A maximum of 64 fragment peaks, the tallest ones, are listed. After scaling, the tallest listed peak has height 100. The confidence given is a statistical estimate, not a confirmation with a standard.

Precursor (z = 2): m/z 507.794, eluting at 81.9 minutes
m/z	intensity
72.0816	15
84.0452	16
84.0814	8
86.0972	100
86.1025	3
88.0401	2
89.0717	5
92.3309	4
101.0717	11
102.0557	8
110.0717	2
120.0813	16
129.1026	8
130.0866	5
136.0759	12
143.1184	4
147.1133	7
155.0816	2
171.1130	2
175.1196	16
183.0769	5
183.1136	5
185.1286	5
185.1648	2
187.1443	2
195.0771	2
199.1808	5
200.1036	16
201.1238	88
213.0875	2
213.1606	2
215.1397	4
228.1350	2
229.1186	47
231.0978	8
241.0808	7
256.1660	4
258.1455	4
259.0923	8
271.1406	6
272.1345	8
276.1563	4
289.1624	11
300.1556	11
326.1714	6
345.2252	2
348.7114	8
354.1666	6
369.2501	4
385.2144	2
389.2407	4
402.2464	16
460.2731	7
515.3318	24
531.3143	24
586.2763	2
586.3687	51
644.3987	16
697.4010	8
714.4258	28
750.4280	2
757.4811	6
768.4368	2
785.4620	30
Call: DLAQALINR picked at isotope +1 [0.90]
Modified residues: none
Monoisotopic mass: 1012.5665 Da
Explained intensity: 66%
Bond coverage: 7 of 8
Order not fixed by the main ion series: D1-L2
Marked peaks:
  84.0452 Imm-Q-NH3
  86.0972 Imm-L/I
  88.0401 a1
  101.0717 Imm-Q
  175.1196 y1
  185.1286 int(LA)
  200.1036 int(AQ)
  201.1238 a2
  228.1350 int(IN)
  229.1186 b2
  271.1406 int(AQA)
  272.1345 y2-NH3
  289.1624 y2
  300.1556 b3
  402.2464 y3
  515.3318 y4
  586.3687 y5
  697.4010 y6-NH3
  714.4258 y6
  768.4368 y7-NH3
  785.4620 y7
Likely interfering peptide: EEILAALEK, 2+, precursor 508.29. Ions: y1 147.1133, b2 259.0923, y2 276.1563, y3 389.2407, y5 531.3143, y6 644.3987, y7 757.4811

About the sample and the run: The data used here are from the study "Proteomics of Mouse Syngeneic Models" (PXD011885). Sample origin: Mus musculus. Sample details: strain: RENCA; tumor type: renal cancer; extract: membrane-enriched fraction. The protein sample was treated with trypsin for digestion. Data were collected with HCD fragmentation on Q Exactive.